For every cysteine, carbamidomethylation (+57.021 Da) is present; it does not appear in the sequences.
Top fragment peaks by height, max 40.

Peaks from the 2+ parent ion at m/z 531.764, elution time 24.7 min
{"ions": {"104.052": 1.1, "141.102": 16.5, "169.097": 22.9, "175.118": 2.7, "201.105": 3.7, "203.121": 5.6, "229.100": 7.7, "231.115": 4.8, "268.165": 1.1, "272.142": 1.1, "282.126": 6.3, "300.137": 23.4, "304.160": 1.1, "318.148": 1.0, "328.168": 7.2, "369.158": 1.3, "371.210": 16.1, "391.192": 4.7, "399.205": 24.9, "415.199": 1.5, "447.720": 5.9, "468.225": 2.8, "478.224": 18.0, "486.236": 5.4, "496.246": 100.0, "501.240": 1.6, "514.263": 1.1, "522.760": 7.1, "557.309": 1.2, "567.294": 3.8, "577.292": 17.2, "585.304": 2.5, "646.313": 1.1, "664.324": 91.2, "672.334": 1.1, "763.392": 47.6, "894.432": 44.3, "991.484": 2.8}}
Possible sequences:
1) APMVSVSSER [99%]
PTMs: none
Explained intensity: 99%
Observed mass: 1061.513 Da
Labelled peaks: {"496.246": "y(9)^2", "664.324": "y(6)", "763.392": "y(7)", "894.432": "y(8)", "399.205": "b(4)", "300.137": "b(3)", "169.097": "b(2)", "478.224": "y(4)", "577.292": "y(5)", "141.102": "a(2)", "371.210": "a(4)", "229.100": "int(PM)", "328.168": "int(PMV)", "522.760": "parent-18^2", "282.126": "b(3)-18", "447.720": "y(8)^2", "203.121": "int(MV-28)", "486.236": "b(5)", "231.115": "int(MV)", "391.192": "y(3)", "567.294": "b(6)-18", "201.105": "int(PM-28)", "468.225": "b(5)-18", "991.484": "y(9)", "175.118": "y(1)", "585.304": "b(6)", "415.199": "int(PMVS)", "557.309": "a(6)", "104.052": "M immonium", "272.142": "a(3)", "672.334": "b(7)", "646.313": "y(6)-18", "304.160": "y(2)", "318.148": "int(MVS)"}

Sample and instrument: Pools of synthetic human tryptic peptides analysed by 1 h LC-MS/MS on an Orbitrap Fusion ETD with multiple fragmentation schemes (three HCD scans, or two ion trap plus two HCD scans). Sample conditions: run type: standard. Fragmentation method: HCD. Source: synthetic peptides.